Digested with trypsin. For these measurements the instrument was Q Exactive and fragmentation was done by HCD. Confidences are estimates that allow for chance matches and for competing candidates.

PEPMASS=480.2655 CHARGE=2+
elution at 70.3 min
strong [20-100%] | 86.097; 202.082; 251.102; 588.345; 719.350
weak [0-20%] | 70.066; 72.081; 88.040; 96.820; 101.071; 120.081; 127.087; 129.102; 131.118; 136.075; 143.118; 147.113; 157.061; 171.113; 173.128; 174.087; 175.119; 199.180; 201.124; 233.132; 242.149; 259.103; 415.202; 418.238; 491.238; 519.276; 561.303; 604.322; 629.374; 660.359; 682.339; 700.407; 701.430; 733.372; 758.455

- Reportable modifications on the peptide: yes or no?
  Modifications to report: none.

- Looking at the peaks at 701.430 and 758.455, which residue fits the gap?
  gap=57.025; residue=glycine (G); residue mass=57.021

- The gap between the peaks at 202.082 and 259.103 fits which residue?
  Gap: 57.021 | Match: glycine (G) | Residue mass: 57.021

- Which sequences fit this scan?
  NSGLGLATAR
Certainty: 99%
Lower-ranked matches: none found

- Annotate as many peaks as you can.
  imm(L/I)	86.097
y6	588.345
b2	202.082
b3	259.103
y8	758.455
int(GLA)	242.149
y4	418.238
y1	175.119
a2	174.087
y7	701.430

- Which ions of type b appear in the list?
  b2 and b3.